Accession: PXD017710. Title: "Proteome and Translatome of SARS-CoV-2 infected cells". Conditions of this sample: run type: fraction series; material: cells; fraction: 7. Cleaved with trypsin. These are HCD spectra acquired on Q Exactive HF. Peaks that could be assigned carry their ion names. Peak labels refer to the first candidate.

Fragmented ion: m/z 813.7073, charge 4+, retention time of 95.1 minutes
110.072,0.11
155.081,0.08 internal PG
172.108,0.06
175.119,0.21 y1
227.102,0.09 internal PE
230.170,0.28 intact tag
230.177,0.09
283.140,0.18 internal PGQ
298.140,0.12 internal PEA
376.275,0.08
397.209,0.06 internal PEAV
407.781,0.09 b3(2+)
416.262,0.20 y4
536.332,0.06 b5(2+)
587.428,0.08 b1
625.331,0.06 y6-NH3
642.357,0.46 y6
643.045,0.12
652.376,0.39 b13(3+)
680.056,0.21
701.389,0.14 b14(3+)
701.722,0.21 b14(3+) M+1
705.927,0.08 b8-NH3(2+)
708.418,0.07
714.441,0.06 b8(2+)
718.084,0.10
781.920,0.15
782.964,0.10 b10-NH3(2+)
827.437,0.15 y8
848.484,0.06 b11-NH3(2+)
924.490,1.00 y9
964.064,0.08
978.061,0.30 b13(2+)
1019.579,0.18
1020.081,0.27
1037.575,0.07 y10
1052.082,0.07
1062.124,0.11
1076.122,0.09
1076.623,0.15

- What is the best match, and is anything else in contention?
  - (tmt)-K(tmt)VQQELSRPGMLEM(ox)LLPGQPEAVAR, probability 95%

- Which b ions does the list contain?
  b1, b3, b5, b8, b13 and b14.

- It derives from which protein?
  Glutathione synthetase (GSS, P48637), residues 306 to 330.

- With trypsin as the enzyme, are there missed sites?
  Yes: after K1 (1 in all).

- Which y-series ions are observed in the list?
  y1, y4, y6, y8, y9 and y10.